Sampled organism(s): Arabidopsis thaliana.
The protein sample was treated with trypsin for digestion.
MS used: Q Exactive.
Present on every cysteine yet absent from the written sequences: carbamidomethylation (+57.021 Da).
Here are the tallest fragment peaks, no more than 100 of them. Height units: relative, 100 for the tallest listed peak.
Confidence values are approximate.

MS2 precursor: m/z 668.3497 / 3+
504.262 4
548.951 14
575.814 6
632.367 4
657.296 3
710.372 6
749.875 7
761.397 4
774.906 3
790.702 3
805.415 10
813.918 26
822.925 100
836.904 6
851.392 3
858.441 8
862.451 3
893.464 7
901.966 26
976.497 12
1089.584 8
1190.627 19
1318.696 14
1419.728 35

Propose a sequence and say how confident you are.
  SISAPQTQTINTEKLEDK (confidence 0.99)

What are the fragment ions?
y4 (504.26) | y5 (632.37) | y12++ (710.37) | y6 (761.40) | y14-H2O++ (813.92) | y14++ (822.93) | y15++ (858.44) | y7 (862.45) | y16-NH3++ (893.46) | y16++ (901.97) | y8 (976.50) | y9 (1089.58) | y10 (1190.63) | y11 (1318.70) | y12 (1419.73)